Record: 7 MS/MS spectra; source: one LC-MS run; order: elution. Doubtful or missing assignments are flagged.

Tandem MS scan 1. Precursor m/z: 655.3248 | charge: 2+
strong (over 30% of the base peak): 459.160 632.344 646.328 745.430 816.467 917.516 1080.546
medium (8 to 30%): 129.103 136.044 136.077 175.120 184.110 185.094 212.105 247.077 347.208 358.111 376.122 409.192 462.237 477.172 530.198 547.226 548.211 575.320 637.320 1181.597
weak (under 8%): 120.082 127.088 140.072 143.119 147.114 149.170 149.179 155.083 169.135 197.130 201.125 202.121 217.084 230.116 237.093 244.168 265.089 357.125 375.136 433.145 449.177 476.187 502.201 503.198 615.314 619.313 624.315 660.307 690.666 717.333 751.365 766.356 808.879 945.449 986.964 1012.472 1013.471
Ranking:
1. QTM(diox)TALGIDTAR (prob. 90%)
Calculated mass: 1308.6344 Da | Matched intensity: 67%
Interpreted peaks:
y1+	175.120
a2+	202.121
b2-H2O+	212.105
int. DT	217.084
b2+	230.116
int. TM(diox)-CO	237.093
int. TM(diox)-H2O	247.077
int. TM(diox)	265.089
y3+	347.208
b3-H2O+	375.136
b3-NH3+	376.122
y4+	462.237
b4-H2O+	476.187
b4-NH3+	477.172
b5-H2O+	547.226
b5-NH3+	548.211
y5+	575.320
y6-NH3+	615.314
y6+	632.344
precursor-H2O++	646.328
b6-H2O+	660.307
b7-H2O+	717.333
y7+	745.430
y8+	816.467
y9+	917.516
b9-H2O+	945.449
y10+	1080.546
y11+	1181.597

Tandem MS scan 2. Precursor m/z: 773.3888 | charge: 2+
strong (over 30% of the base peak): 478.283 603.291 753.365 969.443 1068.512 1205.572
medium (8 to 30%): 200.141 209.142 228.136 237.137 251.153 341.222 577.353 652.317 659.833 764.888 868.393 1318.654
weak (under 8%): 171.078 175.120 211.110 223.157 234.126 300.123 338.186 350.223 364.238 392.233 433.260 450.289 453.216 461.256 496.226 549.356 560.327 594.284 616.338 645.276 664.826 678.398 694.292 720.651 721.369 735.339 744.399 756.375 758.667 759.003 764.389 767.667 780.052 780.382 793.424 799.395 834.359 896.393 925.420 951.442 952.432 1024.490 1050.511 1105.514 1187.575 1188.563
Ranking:
1. NLLHVTDTGVGM(diox)TR (prob. 90%)
Calculated mass: 1544.7617 Da | Matched intensity: 88%
Interpreted peaks:
y1+	175.120
a2+	200.141
int. HV-CO	209.142
b2-NH3+	211.110
int. LH-CO	223.157
b2+	228.136
int. HV	237.137
int. LH	251.153
int. HVT	338.186
b3+	341.222
int. LHV	350.223
int. LLH	364.238
a4+	450.289
int. HVTD	453.216
b4-NH3+	461.256
b4+	478.283
y4+	496.226
a5+	549.356
b5-NH3+	560.327
b5+	577.353
y11-H2O++	594.284
y11++	603.291
y6+	652.317
y12++	659.833
b6+	678.398
y7+	753.365
precursor-H2O++	764.389
precursor-NH3++	764.888
b7+	793.424
y8+	868.393
y9+	969.443
y10+	1068.512
y11+	1205.572
y12+	1318.654

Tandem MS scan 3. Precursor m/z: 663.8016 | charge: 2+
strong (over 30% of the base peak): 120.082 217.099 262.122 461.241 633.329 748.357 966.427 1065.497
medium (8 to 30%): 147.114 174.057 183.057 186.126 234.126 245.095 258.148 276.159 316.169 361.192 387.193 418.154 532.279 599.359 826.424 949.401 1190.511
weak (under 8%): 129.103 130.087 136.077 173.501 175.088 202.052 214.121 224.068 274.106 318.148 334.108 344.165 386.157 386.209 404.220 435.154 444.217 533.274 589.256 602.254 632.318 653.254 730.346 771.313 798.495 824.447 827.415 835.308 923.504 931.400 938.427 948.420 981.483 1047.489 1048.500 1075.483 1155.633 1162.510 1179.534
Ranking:
1. FNVW(diox)DTAGQEK (prob. 90%)
Calculated mass: 1325.5888 Da | Matched intensity: 75%
Interpreted peaks:
imm(F)	120.082
y1-H2O+	129.103
y1-NH3+	130.087
y1+	147.114
int. NV-CO	186.126
int. NV	214.121
a2+	234.126
b2-NH3+	245.095
y2-H2O+	258.148
b2+	262.122
y2+	276.159
int. VW(diox)	318.148
int. W(diox)D	334.108
b3-NH3+	344.165
b3+	361.192
y3-H2O+	386.209
y3-NH3+	387.193
y3+	404.220
int. W(diox)DT	435.154
y4-NH3+	444.217
y4+	461.241
y5+	532.279
y6+	633.329
y7-H2O+	730.346
y7+	748.357
y8-H2O+	948.420
y8-NH3+	949.401
y8+	966.427
y9-H2O+	1047.489
y9-H2O+ isotope	1048.500
y9+	1065.497
y10-NH3+	1162.510
y10+	1179.534

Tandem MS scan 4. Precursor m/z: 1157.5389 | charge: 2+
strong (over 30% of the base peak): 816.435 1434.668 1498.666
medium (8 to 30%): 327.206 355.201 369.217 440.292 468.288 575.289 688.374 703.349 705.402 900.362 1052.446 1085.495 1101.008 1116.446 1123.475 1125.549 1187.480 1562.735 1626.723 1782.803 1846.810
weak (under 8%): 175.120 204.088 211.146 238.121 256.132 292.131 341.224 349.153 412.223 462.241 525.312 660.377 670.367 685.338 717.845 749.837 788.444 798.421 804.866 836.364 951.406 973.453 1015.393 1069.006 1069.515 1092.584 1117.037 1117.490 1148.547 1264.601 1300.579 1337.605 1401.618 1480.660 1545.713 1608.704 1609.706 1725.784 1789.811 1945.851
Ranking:
1. IPSAVGYQPTLATDM(diox)GTM(ox)QER (prob. 85%)
2. other (prob. 15%)
Calculated mass: 2313.0617 Da | Matched intensity: 83%
Interpreted peaks:
y1+	175.120
b2+	211.146
int. PSA-H2O	238.121
int. PSA	256.132
int. YQ	292.131
a4+	341.224
int. GYQ	349.153
int. PSAV	355.201
b4+	369.217
int. PSAVG	412.223
a5+	440.292
b5+	468.288
b6+	525.312
int. PSAVGY	575.289
a7+	660.377
b7-H2O+	670.367
b7+	688.374
y13++	749.837
a8+	788.444
b8-H2O+	798.421
y14-H2O++	804.866
b8+	816.435
y7-CH4SO+	836.364
y7+	900.362
y17++	973.453
y8+	1015.393
y9-CH4SO+	1052.446
y20-CH4SO++	1069.006
y20-CH4SO++ isotope	1069.515
y20++	1101.008
y9+	1116.446
y10-CH4SO+	1123.475
precursor-CH4SO++	1125.549
precursor-H2O++	1148.547
y10+	1187.480
y11+	1300.579
y12+	1401.618
y13-CH4SO+	1434.668
y13-H2O+	1480.660
y13+	1498.666
y14-CH4SO+	1562.735
y14-H2O+	1608.704
y14-NH3+	1609.706
y14+	1626.723
y15-CH4SO+	1725.784
y15+	1789.811
y16+	1846.810

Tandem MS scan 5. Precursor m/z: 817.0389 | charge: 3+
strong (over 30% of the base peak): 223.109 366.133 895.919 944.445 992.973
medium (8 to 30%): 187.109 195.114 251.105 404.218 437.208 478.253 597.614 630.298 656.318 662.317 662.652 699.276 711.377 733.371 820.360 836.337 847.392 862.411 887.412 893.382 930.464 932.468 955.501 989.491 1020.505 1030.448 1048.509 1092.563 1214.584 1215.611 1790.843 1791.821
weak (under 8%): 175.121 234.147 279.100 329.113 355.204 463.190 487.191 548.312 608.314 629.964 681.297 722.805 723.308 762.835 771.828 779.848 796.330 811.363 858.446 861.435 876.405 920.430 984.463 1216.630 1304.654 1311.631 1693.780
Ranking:
1. SYDVPPPPM(diox)EPDHPFYSNISK (prob. 85%)
2. other (prob. 15%)
Calculated mass: 2448.0944 Da | Matched intensity: 56% | Organism: Sus scrofa
Interpreted peaks:
int. PP	195.114
a2+	223.109
y2+	234.147
b2+	251.105
int. YD	279.100
b3+	366.133
y8++	478.253
int. PPM(diox)E	487.191
y5+	548.312
int. PPPPM(diox)E	681.297
int. PPM(diox)EPD	699.276
y6+	711.377
y14++	847.392
y7+	858.446
y15-NH3++	887.412
y15++	895.919
y16++	944.445
y8+	955.501
y17-NH3++	984.463
y17++	992.973
y9+	1092.563
y11+	1304.654
y14+	1693.780
y15+	1790.843

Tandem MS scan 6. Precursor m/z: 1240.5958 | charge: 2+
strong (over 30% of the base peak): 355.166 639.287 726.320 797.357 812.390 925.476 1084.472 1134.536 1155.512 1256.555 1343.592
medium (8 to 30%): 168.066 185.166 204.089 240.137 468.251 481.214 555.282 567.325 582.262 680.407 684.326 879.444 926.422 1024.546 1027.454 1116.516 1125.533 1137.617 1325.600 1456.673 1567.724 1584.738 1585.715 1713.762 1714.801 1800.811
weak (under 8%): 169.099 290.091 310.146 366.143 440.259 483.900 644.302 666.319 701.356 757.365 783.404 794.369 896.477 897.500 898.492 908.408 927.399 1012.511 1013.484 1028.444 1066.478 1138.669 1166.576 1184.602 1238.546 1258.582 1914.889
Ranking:
1. VIPAADLSEQISTAGTEASGTGNM(diox)K (prob. 90%)
Calculated mass: 2479.1748 Da | Matched intensity: 71%
Interpreted peaks:
int. PA	169.099
a2+	185.166
int. PAA	240.137
y2+	310.146
int. PAAD	355.166
int. PAADL	468.251
y4+	481.214
int. PAADLS	555.282
b6+	567.325
y5+	582.262
y6+	639.287
b7+	680.407
y7+	726.320
y8+	797.357
b9+	896.477
b10+	1024.546
y10+	1027.454
y11+	1084.472
y23-H2O++	1125.533
y23++	1134.536
b11+	1137.617
y12+	1155.512
y13-H2O+	1238.546
y13+	1256.555
y14-H2O+	1325.600
y14+	1343.592
y15+	1456.673
y16-NH3+	1567.724
y16+	1584.738
y17+	1713.762
y18+	1800.811

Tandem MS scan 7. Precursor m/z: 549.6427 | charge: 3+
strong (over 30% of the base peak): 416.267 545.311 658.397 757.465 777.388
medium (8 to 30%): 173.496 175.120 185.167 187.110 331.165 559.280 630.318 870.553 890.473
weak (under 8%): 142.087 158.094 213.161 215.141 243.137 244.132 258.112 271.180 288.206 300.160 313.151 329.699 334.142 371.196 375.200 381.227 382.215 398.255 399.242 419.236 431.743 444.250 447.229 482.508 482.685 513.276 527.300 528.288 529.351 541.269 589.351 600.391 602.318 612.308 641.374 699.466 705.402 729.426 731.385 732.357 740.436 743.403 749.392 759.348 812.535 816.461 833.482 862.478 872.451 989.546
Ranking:
1. SGK(cm)LDAFLVLEQLR (prob. 70%)
2. other (prob. 30%)
Interpreted peaks:
y1-NH3+	158.094
y1+	175.120
int. LV-CO	185.167
int. LV	213.161
int. LE-CO	215.141
int. LE	243.137
int. GK(cm)	244.132
int. EQ	258.112
y2-NH3+	271.180
y2+	288.206
int. LDA	300.160
b3-H2O+	313.151
y5++	329.699
b3+	331.165
int. DAF	334.142
int. LEQ	371.196
y3-H2O+	398.255
y3-NH3+	399.242
y3+	416.267
b4+	444.250
int. LDAF	447.229
y4-H2O+	527.300
y4-NH3+	528.288
b5-H2O+	541.269
y4+	545.311
b5+	559.280
a6+	602.318
b6-H2O+	612.308
b6+	630.318
y5-NH3+	641.374
y5+	658.397
y6-NH3+	740.436
a7+	749.392
y6+	757.465
b7+	777.388
a8+	862.478
y7+	870.553
b8+	890.473
b9+	989.546

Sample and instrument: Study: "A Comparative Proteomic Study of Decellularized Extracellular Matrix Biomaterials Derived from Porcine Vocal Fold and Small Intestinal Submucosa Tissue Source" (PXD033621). The sample was sourced from Sus scrofa. Sample details: material: small intestinal submucosa; treatment: decellularized (commercial). The digestion used trypsin. Tandem mass spectra were obtained on Orbitrap Fusion.